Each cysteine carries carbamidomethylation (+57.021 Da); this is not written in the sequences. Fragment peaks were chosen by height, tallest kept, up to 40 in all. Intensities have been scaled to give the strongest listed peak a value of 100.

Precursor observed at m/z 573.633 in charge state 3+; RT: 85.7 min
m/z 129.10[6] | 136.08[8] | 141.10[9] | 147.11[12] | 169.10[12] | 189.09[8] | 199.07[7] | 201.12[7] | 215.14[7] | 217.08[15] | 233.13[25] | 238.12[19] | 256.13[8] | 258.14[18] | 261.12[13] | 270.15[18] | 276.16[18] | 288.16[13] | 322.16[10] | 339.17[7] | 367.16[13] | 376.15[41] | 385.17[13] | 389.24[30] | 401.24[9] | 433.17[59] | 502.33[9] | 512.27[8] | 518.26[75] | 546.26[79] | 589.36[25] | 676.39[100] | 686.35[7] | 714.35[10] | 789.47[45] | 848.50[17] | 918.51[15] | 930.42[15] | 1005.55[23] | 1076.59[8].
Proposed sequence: PYDGIPASEISSILEK
Certainty: confident
Modifications: none
Chemical formula: C77H123N17O27
Taxon: Homo sapiens
Precursor neutral mass: 1717.877 Da
Stretches of unproven order: P1-Y2
Assigned peaks: [(147.11, "y1"), (276.16, "y2"), (389.24, "y3"), (502.33, "y4"), (589.36, "y5"), (676.39, "y6"), (789.47, "y7"), (918.51, "y8"), (1005.55, "y9"), (1076.59, "y10"), (261.12, "b2"), (376.15, "b3"), (433.17, "b4"), (546.26, "b5"), (714.35, "b7"), (930.42, "b9"), (129.10, "y1-H2O"), (258.14, "y2-H2O"), (233.13, "a2"), (518.26, "a5"), (686.35, "a7"), (141.10, "int PA-CO"), (169.10, "int PA"), (189.09, "int SE-CO"), (199.07, "int SE-H2O"), (201.12, "int IS"), (217.08, "int SE"), (238.12, "int PAS-H2O"), (256.13, "int PAS"), (270.15, "int ISS-H2O"), (288.16, "int ISS"), (385.17, "int PASE"), (401.24, "int ISSI"), (136.08, "imm(Y)")]

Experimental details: The analysed material came from Homo sapiens. Recorded for this sample: material: cells; genotype: EGFR Y998A; treatment: EGF; extract: EGFR immunoprecipitate; method: AP-MS, Q Exactive. Protein cleavage by trypsin. Fragment ions were generated by HCD.